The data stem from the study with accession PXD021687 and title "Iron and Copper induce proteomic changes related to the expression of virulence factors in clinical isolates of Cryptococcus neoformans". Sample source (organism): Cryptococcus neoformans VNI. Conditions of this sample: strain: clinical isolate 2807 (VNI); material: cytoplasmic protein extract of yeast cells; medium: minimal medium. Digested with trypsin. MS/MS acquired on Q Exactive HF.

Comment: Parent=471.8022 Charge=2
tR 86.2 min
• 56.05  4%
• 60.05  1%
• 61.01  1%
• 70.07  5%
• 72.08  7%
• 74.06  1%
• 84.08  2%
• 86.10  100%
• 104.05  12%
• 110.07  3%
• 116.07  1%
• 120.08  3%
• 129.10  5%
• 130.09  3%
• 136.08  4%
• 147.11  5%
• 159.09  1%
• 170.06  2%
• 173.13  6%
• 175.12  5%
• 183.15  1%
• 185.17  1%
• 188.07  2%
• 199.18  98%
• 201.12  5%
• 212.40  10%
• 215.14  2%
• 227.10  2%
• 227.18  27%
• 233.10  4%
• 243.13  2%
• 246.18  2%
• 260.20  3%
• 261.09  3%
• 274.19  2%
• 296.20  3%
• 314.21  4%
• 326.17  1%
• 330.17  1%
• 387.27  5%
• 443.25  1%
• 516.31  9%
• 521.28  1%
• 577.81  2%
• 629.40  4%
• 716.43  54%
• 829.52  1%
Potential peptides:
1) LISLELVR [0.99]
Monoisotopic mass: 941.5910 Da
Error: -1.2 ppm
Backbone bonds with an ion: 7 of 7
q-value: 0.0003
From protein: Cytoplasmic protein (CNAG_07741, J9VR39)
Residues: 170-177
Precursor neutral mass: 941.590 Da
Peak identities:
60.05 imm S
72.08 imm V
86.10 imm L/I
173.13 internal-IS-CO
175.12 y1
199.18 a2
201.12 internal-IS
215.14 internal-LE-CO
227.18 b2
243.13 internal-LE
274.19 y2
296.20 b3-H2O
314.21 b3
330.17 internal-SLE
387.27 y3
443.25 internal-ISLE
516.31 y4
629.40 y5
716.43 y6
829.52 y7